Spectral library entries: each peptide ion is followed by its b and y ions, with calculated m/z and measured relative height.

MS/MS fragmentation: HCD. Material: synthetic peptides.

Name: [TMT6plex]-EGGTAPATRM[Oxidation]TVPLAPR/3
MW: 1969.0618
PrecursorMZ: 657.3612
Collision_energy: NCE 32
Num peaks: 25
175.119 34 y1
272.172 29 y2
277.176 7 y5++
343.209 11 y3
359.213 23 b1
416.234 7 b2
456.293 6 y4
473.256 11 b3
535.793 20 b9++
553.346 76 y5
574.303 44 b4
614.845 1 y11++
645.341 100 b5
652.414 72 y6
659.835 6 b11++
663.372 22 y12++
709.369 11 b12++
742.393 4 b6
753.462 30 y7
806.435 4 y16++
813.430 22 b7
814.437 13 b14++
849.956 3 b15++
900.497 5 y8
914.478 15 b8

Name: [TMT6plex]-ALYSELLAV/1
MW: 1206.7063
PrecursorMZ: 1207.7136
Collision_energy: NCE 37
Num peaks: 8
301.207 74 b1
414.291 72 b2
577.355 44 b3
664.387 41 b4
793.429 100 b5
906.513 38 b6
1019.597 10 b7
1090.635 2 b8

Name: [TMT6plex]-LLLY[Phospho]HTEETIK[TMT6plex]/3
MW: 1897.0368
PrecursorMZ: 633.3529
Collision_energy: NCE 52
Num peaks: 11
343.254 85 b1
376.276 36 y1
456.338 100 b2
475.259 2 b5++
489.360 11 y2
525.783 2 b6++
569.422 52 b3
590.407 7 y3
719.450 3 y4
812.452 12 b4
949.540 1 y6

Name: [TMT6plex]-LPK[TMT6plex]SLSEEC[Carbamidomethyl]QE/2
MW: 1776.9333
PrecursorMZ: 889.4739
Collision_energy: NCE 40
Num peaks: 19
148.060 4 y1
276.119 7 y2
343.254 100 b1
436.150 6 y3
440.307 5 b2
499.344 18 b5++
542.860 19 b6++
607.381 34 b7++
671.903 31 b8++
751.918 10 b9++
797.565 6 b3
815.947 5 b10++
884.597 6 b4
997.681 4 b5
1084.713 3 b6
1213.756 4 b7
1338.641 1 y9
1342.798 2 b8
1435.694 9 y10